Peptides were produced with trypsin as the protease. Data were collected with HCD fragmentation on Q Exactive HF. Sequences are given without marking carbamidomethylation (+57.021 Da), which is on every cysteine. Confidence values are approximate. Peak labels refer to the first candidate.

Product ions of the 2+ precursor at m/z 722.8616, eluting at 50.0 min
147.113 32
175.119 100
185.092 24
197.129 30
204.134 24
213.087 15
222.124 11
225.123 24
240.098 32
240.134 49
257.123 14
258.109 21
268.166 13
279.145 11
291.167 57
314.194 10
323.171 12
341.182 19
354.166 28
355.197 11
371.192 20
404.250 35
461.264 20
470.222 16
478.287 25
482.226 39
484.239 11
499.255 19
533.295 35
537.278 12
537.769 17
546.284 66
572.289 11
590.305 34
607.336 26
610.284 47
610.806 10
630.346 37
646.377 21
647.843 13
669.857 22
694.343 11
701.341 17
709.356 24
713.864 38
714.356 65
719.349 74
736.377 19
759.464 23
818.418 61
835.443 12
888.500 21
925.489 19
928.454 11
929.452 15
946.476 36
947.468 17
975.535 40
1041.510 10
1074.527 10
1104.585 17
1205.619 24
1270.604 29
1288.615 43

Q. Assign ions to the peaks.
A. 175.119 is y1 +R; 478.287 is y3 +FR; 607.336 is y4 +E; 736.377 is y5 +E; 835.443 is y6 +V; 546.284 is y8^2+ +QQ; 610.806 is y9^2+ +E; 225.123 is b2 +(-17.03)-QL; 354.166 is b3 +E; 482.226 is b4 +Q; 610.284 is b5 +Q; 709.356 is b6 +V; 1270.604 is b10; 314.194 is y2-17; 461.264 is y3-17; 590.305 is y4-17; 719.349 is y5-17; 818.418 is y6-17; 946.476 is y7-17; 1074.527 is y8-17; 537.278 is y8-18^2+; 537.769 is y8-17^2+; 197.129 is a2; 713.864 is prec-18^2+; 714.356 is prec-17^2+; 240.098 is int(EQ-18); 257.123 is int(QQ); 258.109 is int(EQ); 371.192 is int(LEQ); 499.255 is int(LEQQ)

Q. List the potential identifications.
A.
  (-17.03)-QLEQQVEEFRR 99%

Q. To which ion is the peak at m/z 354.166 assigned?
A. It is b3 at m/z 354.166: the first 3 residues (QLE), charge 1+.

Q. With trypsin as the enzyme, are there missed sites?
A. 1, C-terminal to R10.

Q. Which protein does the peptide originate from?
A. Apolipoprotein A-IV (Apoa4, P06728), residues 295 to 305.

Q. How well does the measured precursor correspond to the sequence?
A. With a calculated m/z of 722.8626, the error comes to -1.4 ppm.